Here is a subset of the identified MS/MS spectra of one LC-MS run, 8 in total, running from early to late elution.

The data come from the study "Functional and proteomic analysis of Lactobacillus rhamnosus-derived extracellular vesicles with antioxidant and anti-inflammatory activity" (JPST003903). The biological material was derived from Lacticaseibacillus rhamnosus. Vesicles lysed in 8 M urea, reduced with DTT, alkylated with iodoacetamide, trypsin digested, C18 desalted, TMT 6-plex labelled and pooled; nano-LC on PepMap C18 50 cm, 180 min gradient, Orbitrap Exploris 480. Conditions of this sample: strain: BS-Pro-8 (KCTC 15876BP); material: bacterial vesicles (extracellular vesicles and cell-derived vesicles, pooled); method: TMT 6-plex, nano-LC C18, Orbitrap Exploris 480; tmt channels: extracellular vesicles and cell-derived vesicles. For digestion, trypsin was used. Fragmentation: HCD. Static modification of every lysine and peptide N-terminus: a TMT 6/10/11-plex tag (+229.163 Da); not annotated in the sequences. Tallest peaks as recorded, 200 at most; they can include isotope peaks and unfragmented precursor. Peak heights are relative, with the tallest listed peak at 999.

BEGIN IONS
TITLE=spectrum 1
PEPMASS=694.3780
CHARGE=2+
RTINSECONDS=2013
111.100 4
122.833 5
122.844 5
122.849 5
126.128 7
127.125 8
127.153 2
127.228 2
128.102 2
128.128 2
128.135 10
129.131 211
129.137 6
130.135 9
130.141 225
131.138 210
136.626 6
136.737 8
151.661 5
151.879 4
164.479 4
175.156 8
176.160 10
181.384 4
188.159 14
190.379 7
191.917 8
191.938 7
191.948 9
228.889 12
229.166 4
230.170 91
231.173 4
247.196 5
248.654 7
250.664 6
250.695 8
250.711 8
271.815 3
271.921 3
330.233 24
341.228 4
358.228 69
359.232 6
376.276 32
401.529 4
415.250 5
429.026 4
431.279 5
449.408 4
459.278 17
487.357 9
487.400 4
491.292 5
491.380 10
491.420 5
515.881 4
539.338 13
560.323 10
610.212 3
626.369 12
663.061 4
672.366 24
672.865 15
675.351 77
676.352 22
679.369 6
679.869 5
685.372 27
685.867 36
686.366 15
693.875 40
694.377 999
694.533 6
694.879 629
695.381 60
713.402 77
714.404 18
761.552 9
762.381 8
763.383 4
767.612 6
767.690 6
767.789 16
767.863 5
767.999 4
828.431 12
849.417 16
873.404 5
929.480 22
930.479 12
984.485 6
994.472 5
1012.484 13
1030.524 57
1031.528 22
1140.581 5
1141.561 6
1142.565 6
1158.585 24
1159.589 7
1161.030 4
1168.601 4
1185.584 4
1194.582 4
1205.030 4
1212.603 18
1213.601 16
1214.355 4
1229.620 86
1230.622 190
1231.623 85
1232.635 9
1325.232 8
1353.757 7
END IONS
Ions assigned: [(376.276, "y1"), (539.338, "y2"), (626.369, "y3"), (713.402, "y4"), (828.431, "y5"), (929.480, "y6"), (1030.524, "y7"), (358.228, "b1"), (459.278, "b2"), (560.323, "b3"), (675.351, "b4"), (762.381, "b5"), (849.417, "b6"), (1012.484, "b7"), (994.472, "b7-H2O"), (330.233, "a1"), (431.279, "a2"), (984.485, "a7"), (685.372, "precursor-H2O^2"), (685.867, "precursor-NH3^2"), (694.377, "precursor^2"), (230.170, "cleaved tag"), (126.128, "reporter ion"), (127.125, "reporter ion"), (128.128, "reporter ion"), (128.135, "reporter ion"), (129.131, "reporter ion"), (129.137, "reporter ion"), (130.135, "reporter ion"), (130.141, "reporter ion"), (131.138, "reporter ion"), (231.173, "cleaved tag iso1"), (359.232, "b1 iso1"), (676.352, "b4 iso1"), (686.366, "precursor-NH3^2 iso1"), (694.879, "precursor^2 iso1"), (695.381, "precursor^2 iso2"), (714.404, "y4 iso1"), (763.383, "b5 iso1"), (930.479, "y6 iso1"), (1031.528, "y7 iso1")]
ID: QTTDSSYK (confidence 0.99)
Backbone bonds with an ion: 7 of 7
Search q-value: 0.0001
Measured neutral mass: 1386.741 Da

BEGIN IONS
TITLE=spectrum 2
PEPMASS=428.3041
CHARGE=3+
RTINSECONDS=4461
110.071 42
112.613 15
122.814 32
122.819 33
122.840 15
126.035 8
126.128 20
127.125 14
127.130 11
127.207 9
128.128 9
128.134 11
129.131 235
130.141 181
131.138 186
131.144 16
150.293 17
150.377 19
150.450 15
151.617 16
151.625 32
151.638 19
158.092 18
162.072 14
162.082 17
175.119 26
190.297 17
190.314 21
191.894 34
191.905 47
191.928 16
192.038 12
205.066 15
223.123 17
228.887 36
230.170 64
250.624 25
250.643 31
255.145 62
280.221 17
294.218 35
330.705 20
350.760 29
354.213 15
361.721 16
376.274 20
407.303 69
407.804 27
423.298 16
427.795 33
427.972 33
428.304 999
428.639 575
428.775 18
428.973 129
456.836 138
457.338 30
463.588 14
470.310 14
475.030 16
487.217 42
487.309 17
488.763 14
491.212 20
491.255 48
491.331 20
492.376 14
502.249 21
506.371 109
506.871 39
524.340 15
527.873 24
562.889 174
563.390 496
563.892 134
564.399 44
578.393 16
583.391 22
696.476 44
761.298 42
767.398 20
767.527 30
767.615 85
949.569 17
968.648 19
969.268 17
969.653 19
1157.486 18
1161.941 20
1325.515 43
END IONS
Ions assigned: [(175.119, "y1"), (470.310, "y4"), (583.391, "y5"), (696.476, "y6"), (294.218, "b1^2"), (350.760, "b2^2"), (407.303, "b3^2"), (456.836, "b4^2"), (506.371, "b5^2"), (158.092, "y1-NH3"), (255.145, "y2-NH3"), (354.213, "y3-NH3"), (428.304, "precursor^3"), (230.170, "cleaved tag"), (126.128, "reporter ion"), (127.125, "reporter ion"), (127.130, "reporter ion"), (128.128, "reporter ion"), (128.134, "reporter ion"), (129.131, "reporter ion"), (130.141, "reporter ion"), (131.138, "reporter ion"), (131.144, "reporter ion"), (407.804, "b3^2 iso1"), (428.639, "precursor^3 iso1"), (428.973, "precursor^3 iso2"), (457.338, "b4^2 iso1"), (506.871, "b5^2 iso1")]
ID: KIIVVPR (confidence 0.99)
Backbone bonds with an ion: 6 of 6
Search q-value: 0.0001
Measured neutral mass: 1281.890 Da

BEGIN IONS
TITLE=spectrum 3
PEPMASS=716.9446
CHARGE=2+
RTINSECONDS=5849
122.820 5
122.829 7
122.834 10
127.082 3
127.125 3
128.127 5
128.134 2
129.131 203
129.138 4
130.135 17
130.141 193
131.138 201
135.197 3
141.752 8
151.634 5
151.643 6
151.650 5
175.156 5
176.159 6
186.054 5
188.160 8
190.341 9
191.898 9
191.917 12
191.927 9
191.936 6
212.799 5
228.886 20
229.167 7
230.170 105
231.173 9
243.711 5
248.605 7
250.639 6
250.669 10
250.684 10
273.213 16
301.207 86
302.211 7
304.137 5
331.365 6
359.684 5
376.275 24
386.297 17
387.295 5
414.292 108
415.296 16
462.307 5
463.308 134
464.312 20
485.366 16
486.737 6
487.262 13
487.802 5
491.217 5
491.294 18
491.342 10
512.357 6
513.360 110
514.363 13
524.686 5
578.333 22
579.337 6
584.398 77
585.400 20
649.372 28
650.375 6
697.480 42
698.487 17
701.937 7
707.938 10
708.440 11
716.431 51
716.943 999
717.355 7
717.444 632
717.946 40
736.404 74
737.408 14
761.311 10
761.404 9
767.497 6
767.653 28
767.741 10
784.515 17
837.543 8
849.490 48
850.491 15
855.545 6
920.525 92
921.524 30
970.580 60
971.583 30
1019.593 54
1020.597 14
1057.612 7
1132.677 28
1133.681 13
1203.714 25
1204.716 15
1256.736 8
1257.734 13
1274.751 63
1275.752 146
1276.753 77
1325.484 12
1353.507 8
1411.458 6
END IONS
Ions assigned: [(376.275, "y1"), (463.308, "y2"), (578.333, "y3"), (649.372, "y4"), (736.404, "y5"), (849.490, "y6"), (920.525, "y7"), (1019.593, "y8"), (1132.677, "y9"), (301.207, "b1"), (414.292, "b2"), (513.360, "b3"), (584.398, "b4"), (697.480, "b5"), (784.515, "b6"), (855.545, "b7"), (970.580, "b8"), (1057.612, "b9"), (837.543, "b7-H2O"), (273.213, "a1"), (386.297, "a2"), (485.366, "a3"), (707.938, "precursor-H2O^2"), (716.943, "precursor^2"), (230.170, "cleaved tag"), (127.125, "reporter ion"), (128.127, "reporter ion"), (128.134, "reporter ion"), (129.131, "reporter ion"), (129.138, "reporter ion"), (130.135, "reporter ion"), (130.141, "reporter ion"), (131.138, "reporter ion"), (231.173, "cleaved tag iso1"), (302.211, "b1 iso1"), (415.296, "b2 iso1"), (464.312, "y2 iso1"), (514.363, "b3 iso1"), (579.337, "y3 iso1"), (585.400, "b4 iso1"), (650.375, "y4 iso1"), (698.487, "b5 iso1"), (708.440, "precursor-H2O^2 iso1"), (717.444, "precursor^2 iso1"), (717.946, "precursor^2 iso2"), (737.408, "y5 iso1"), (850.491, "y6 iso1"), (921.524, "y7 iso1"), (971.583, "b8 iso1"), (1020.597, "y8 iso1"), (1133.681, "y9 iso1")]
ID: ALVALSADSK (confidence 0.99)
Backbone bonds with an ion: 9 of 9
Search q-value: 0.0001
Measured neutral mass: 1431.875 Da

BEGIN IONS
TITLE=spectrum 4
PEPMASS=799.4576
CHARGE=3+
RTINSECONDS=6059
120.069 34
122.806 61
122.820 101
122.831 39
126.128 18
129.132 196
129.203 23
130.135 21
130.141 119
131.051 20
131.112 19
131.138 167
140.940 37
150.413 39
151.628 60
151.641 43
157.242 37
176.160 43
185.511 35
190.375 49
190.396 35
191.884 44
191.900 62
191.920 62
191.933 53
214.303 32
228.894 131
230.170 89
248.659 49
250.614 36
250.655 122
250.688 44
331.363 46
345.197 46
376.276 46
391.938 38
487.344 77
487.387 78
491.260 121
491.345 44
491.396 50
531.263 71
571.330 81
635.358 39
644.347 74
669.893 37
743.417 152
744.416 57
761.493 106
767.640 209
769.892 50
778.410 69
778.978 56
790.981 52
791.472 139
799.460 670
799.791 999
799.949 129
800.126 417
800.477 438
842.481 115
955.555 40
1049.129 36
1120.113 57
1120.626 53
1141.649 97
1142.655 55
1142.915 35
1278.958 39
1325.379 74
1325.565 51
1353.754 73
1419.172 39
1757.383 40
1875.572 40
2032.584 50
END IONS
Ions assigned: [(1141.649, "y8"), (571.330, "y8^2"), (635.358, "y10^2"), (345.197, "b1"), (531.263, "b3"), (644.347, "b4"), (743.417, "b5"), (842.481, "b6"), (955.555, "b7"), (799.460, "precursor^3"), (230.170, "cleaved tag"), (126.128, "reporter ion"), (129.132, "reporter ion"), (130.135, "reporter ion"), (130.141, "reporter ion"), (131.138, "reporter ion"), (744.416, "b5 iso1"), (799.791, "precursor^3 iso1"), (800.126, "precursor^3 iso2"), (1142.655, "y8 iso1")]
ID: DADLVVITAGAPQKPGETR (confidence 0.90)
Backbone bonds with an ion: 8 of 18
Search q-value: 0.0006
Measured neutral mass: 2395.351 Da

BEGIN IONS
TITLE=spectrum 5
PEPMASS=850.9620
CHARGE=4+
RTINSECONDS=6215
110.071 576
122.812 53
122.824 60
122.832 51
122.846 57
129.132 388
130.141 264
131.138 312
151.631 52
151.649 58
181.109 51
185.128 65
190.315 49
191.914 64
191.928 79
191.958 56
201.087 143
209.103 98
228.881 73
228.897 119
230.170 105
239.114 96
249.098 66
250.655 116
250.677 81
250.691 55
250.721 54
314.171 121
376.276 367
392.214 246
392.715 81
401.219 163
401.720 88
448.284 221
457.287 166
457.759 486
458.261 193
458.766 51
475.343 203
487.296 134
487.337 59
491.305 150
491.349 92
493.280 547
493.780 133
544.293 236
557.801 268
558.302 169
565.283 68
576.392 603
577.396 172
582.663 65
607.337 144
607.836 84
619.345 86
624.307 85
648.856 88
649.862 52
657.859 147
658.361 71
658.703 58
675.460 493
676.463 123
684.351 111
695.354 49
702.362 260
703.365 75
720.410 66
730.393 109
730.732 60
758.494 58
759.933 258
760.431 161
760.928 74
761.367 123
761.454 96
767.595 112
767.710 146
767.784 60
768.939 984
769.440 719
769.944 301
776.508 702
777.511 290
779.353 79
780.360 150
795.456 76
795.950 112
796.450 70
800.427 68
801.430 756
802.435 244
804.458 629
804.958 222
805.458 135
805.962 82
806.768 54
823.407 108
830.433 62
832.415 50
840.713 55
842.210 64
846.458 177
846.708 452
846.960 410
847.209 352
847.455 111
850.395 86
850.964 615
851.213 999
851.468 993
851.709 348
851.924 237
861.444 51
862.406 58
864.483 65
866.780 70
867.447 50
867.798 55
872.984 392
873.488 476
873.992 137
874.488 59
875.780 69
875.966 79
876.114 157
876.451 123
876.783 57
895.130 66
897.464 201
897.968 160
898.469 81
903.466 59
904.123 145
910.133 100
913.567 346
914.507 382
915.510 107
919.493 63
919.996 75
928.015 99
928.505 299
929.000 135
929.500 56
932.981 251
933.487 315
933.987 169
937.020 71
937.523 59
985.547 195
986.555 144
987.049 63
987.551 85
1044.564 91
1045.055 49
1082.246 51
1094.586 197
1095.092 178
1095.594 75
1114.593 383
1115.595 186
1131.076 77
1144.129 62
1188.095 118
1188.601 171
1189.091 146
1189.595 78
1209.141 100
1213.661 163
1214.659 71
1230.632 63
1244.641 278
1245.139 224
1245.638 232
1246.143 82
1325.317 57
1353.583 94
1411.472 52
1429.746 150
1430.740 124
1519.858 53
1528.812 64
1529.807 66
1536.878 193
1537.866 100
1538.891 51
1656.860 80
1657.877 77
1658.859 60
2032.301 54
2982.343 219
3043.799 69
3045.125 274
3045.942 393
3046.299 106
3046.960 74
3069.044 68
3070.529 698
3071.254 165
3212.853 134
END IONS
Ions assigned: [(376.276, "y1"), (475.343, "y2"), (576.392, "y3"), (675.460, "y4"), (776.508, "y5"), (913.567, "y6"), (457.287, "y6^2"), (720.410, "y11^2"), (1536.878, "y12"), (768.939, "y12^2"), (804.458, "y13^2"), (872.984, "y14^2"), (937.020, "y15^2"), (1094.586, "y18^2"), (1144.129, "y19^2"), (544.293, "b3"), (702.362, "b5"), (801.430, "b6"), (914.507, "b7"), (985.547, "b8"), (1114.593, "b9"), (1213.661, "b10"), (1429.746, "b12"), (1528.812, "b13"), (1656.860, "b14"), (897.464, "b15^2"), (932.981, "b16^2"), (1131.076, "b20^2"), (1188.095, "b21^2"), (1244.641, "b22^2"), (875.780, "b23^3"), (758.494, "y5-H2O"), (448.284, "y6-H2O^2"), (759.933, "y12-H2O^2"), (795.456, "y13-H2O^2"), (795.950, "y13-NH3^2"), (928.015, "y15-H2O^2"), (928.505, "y15-NH3^2"), (684.351, "b5-H2O"), (846.458, "precursor-H2O^4"), (846.708, "precursor-NH3^4"), (850.964, "precursor^4"), (181.109, "internal HA-CO"), (185.128, "internal LA"), (201.087, "internal AE"), (209.103, "internal HA"), (239.114, "internal HT"), (314.171, "internal LAE"), (624.307, "internal PNGQNL"), (110.071, "imm. H"), (230.170, "cleaved tag"), (129.132, "reporter ion"), (130.141, "reporter ion"), (131.138, "reporter ion"), (577.396, "y3 iso1"), (676.463, "y4 iso1"), (703.365, "b5 iso1"), (760.431, "y12-H2O^2 iso1"), (760.928, "y12-H2O^2 iso2"), (769.440, "y12^2 iso1"), (769.944, "y12^2 iso2"), (777.511, "y5 iso1"), (796.450, "y13-NH3^2 iso1"), (802.435, "b6 iso1"), (804.958, "y13^2 iso1"), (805.458, "y13^2 iso2"), (805.962, "y13^2 iso3"), (846.960, "precursor-NH3^4 iso1"), (847.209, "precursor-NH3^4 iso2"), (847.455, "precursor-NH3^4 iso3"), (851.213, "precursor^4 iso1"), (851.468, "precursor^4 iso2"), (873.488, "y14^2 iso1"), (873.992, "y14^2 iso2"), (874.488, "y14^2 iso3"), (876.114, "b23^3 iso1"), (876.451, "b23^3 iso2"), (876.783, "b23^3 iso3"), (897.968, "b15^2 iso1"), (898.469, "b15^2 iso2"), (915.510, "b7 iso1"), (929.000, "y15-NH3^2 iso1"), (929.500, "y15-NH3^2 iso2"), (933.487, "b16^2 iso1"), (933.987, "b16^2 iso2"), (937.523, "y15^2 iso1"), (986.555, "b8 iso1"), (987.551, "b8 iso2"), (1095.092, "y18^2 iso1"), (1095.594, "y18^2 iso2"), (1115.595, "b9 iso1"), (1188.601, "b21^2 iso1"), (1214.659, "b10 iso1"), (1245.139, "b22^2 iso1"), (1245.638, "b22^2 iso2"), (1246.143, "b22^2 iso3"), (1430.740, "b12 iso1"), (1529.807, "b13 iso1"), (1657.877, "b14 iso1")]
ID: AQDGTVLAEVTDVQHAPNGQNLHTVTVK (confidence 0.99)
Backbone bonds with an ion: 21 of 27
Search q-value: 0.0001
Measured neutral mass: 3399.819 Da

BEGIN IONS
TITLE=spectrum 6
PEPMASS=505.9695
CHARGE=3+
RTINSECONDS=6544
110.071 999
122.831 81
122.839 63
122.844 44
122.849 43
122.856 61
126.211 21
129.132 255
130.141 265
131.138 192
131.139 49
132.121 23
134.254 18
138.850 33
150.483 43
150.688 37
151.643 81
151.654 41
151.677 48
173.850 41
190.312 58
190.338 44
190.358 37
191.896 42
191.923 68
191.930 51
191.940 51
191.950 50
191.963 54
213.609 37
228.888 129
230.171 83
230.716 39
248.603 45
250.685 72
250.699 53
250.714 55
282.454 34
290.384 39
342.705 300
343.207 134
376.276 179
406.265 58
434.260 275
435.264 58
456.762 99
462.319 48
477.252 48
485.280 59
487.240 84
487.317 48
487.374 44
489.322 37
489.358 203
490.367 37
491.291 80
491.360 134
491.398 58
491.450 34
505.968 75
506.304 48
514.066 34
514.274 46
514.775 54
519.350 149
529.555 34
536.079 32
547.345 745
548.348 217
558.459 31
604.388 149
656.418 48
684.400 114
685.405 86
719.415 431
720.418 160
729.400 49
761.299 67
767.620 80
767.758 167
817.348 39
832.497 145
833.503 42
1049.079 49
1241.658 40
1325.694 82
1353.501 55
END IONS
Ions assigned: [(376.276, "y1"), (489.358, "y2"), (604.388, "y3"), (719.415, "y4"), (832.497, "y5"), (485.280, "y6^2"), (434.260, "b2"), (547.345, "b3"), (684.400, "b4"), (342.705, "b4^2"), (456.762, "b6^2"), (514.274, "b7^2"), (406.265, "a2"), (519.350, "a3"), (505.968, "precursor^3"), (110.071, "imm. H"), (230.171, "cleaved tag"), (129.132, "reporter ion"), (130.141, "reporter ion"), (131.138, "reporter ion"), (131.139, "reporter ion"), (343.207, "b4^2 iso1"), (435.264, "b2 iso1"), (506.304, "precursor^3 iso1"), (514.775, "b7^2 iso1"), (548.348, "b3 iso1"), (685.405, "b4 iso1"), (720.418, "y4 iso1"), (833.503, "y5 iso1")]
ID: GFIHIDDLK (confidence 0.99)
Backbone bonds with an ion: 7 of 8
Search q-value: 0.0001
Measured neutral mass: 1514.887 Da

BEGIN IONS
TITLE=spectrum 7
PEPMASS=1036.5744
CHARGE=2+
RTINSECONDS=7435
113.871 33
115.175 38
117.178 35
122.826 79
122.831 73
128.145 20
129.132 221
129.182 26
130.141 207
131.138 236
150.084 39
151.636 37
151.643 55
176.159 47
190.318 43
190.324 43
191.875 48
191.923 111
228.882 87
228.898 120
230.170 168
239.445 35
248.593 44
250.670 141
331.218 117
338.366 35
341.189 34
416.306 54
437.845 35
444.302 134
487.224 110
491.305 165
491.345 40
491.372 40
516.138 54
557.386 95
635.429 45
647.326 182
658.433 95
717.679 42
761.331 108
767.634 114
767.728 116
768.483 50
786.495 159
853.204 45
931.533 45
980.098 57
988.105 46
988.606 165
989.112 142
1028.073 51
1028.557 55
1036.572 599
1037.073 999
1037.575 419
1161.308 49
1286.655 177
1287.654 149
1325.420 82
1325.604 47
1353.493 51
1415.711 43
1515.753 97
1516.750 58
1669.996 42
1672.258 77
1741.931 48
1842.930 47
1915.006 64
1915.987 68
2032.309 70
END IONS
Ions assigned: [(647.326, "y5"), (1286.655, "y11"), (1515.753, "y13"), (1741.931, "y15"), (331.218, "b1"), (444.302, "b2"), (557.386, "b3"), (658.433, "b4"), (786.495, "b5"), (768.483, "b5-H2O"), (416.306, "a2"), (1036.572, "precursor^2"), (230.170, "cleaved tag"), (129.132, "reporter ion"), (130.141, "reporter ion"), (131.138, "reporter ion"), (1037.073, "precursor^2 iso1"), (1037.575, "precursor^2 iso2"), (1287.654, "y11 iso1"), (1516.750, "y13 iso1")]
ID: TILTQPLVQSDAWNTR (confidence 0.90)
Backbone bonds with an ion: 6 of 15
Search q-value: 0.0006
Measured neutral mass: 2071.134 Da

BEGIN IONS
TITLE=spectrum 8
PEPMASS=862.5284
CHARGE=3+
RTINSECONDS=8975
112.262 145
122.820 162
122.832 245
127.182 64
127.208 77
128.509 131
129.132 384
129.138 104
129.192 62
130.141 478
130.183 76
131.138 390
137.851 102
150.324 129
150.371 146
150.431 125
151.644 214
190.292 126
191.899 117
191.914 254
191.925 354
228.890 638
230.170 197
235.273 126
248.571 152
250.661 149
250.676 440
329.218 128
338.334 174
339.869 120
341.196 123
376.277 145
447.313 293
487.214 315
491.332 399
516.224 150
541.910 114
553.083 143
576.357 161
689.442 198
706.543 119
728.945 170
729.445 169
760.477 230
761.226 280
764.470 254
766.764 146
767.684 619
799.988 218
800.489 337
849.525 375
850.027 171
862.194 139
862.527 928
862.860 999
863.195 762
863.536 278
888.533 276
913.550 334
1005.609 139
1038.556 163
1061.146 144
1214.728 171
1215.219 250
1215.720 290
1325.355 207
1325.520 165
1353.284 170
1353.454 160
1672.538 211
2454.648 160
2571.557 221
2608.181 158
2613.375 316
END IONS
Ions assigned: [(376.277, "y1"), (447.313, "y2"), (576.357, "y3"), (689.442, "y4"), (760.477, "y5"), (888.533, "y6"), (728.945, "b9^2"), (764.470, "b10^2"), (799.988, "b11^2"), (849.525, "b12^2"), (913.550, "b13^2"), (1005.609, "b15^2"), (862.527, "precursor^3"), (230.170, "cleaved tag"), (129.132, "reporter ion"), (129.138, "reporter ion"), (130.141, "reporter ion"), (131.138, "reporter ion"), (729.445, "b9^2 iso1"), (800.489, "b11^2 iso1"), (850.027, "b12^2 iso1"), (862.860, "precursor^3 iso1"), (863.195, "precursor^3 iso2"), (863.536, "precursor^3 iso3")]
ID: VEIKPLGFNAAVQALEAK (confidence 0.99)
Backbone bonds with an ion: 9 of 17
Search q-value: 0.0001
Measured neutral mass: 2584.563 Da